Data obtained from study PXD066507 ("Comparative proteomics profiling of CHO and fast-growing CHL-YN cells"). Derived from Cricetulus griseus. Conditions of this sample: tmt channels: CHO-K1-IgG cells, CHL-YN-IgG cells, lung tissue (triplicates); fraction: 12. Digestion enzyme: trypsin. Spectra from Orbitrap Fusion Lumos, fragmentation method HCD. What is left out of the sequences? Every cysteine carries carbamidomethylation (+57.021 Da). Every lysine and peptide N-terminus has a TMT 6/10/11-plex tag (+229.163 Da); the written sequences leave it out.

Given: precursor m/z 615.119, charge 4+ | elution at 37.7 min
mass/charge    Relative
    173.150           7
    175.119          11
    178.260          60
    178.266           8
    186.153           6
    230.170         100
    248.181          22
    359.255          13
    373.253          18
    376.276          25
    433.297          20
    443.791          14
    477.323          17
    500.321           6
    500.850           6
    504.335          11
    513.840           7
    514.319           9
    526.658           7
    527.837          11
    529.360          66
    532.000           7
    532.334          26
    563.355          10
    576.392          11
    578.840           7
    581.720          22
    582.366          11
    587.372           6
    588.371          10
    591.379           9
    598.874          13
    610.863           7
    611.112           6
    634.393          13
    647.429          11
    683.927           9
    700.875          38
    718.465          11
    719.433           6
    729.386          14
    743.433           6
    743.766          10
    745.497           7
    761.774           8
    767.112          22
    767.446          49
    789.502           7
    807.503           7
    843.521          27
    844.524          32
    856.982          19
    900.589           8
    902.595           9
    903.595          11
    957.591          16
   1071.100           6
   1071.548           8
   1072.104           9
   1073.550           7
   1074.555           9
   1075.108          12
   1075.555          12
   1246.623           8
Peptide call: SAKPGQEEDGPLKGK (very strong, 99%)
Molecular formula: C97[13C]16H189N23[15N]4O32; Matched intensity: 34%; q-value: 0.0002; Precursor neutral mass: 2456.447 Da; Residues whose order the peaks leave open: S1-K3, P4-Q6, E8-D9, P11-K13
Assignments: 230.170 [tag ion] | 373.253 [b3++] | 376.276 [y1] | 433.297 [y2] | 500.850 [y5++] | 514.319 [b6++] | 529.360 [y6++] | 578.840 [b7++] | 610.863 [precursor-NH3++++] | 611.112 [precursor-NH3++++ M+1] | 700.875 [b9++] | 729.386 [b10++] | 745.497 [b3] | 856.982 [y12++]